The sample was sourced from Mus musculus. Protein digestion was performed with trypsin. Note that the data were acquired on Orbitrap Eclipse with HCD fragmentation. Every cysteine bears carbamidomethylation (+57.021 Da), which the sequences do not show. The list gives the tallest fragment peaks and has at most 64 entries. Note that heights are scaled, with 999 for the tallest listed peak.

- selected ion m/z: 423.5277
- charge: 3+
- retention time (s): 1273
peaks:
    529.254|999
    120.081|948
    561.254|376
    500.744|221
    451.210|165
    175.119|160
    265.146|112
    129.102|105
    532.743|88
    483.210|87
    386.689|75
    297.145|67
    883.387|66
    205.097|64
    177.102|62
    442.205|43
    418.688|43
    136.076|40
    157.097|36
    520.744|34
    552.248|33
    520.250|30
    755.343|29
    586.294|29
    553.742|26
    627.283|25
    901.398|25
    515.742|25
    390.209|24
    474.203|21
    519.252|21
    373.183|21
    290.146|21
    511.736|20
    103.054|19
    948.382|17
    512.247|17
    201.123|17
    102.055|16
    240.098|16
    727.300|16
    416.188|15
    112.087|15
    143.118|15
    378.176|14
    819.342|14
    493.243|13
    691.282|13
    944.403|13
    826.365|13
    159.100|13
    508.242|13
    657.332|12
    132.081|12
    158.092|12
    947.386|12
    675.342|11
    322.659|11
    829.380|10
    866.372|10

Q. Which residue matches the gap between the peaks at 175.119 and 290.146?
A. Gap: 115.027 | Match: aspartate (D) | Residue mass: 115.027

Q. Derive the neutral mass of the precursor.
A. Mass (neutral) 1267.561 Da, computed as (m/z − 1.00728) × 3.

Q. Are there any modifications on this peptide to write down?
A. Yes. Modification(s): oxidation on M8.

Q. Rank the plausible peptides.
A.
1. FGVEQDRM(ox)DR (0.99)

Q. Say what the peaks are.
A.
529.254 y9-CH4SO 2+
120.081 Imm-F
561.254 y9 2+
500.744 y8-CH4SO 2+
451.210 y7-CH4SO 2+
175.119 y1
265.146 y4-CH4SO 2+
129.102 internal-GV-CO
532.743 y8 2+
483.210 y7 2+
386.689 y6-CH4SO 2+
297.145 y4 2+
205.097 b2
177.102 a2
418.688 y6 2+
157.097 internal-GV
552.248 y9-H2O 2+
474.203 y7-H2O 2+
373.183 y3-CH4SO
290.146 y2
948.382 y7-NH3
102.055 Imm-E
112.087 Imm-R-NH3
819.342 y6-NH3
691.282 y5-NH3
158.092 y1-NH3

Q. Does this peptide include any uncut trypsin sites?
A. Count: 1. Location: after R7.

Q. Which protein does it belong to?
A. Src substrate cortactin (Cttn, Q60598), residues 88 to 97.

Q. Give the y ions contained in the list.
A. y1, y2, y4, y6, y7, y8 and y9.

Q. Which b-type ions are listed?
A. b2.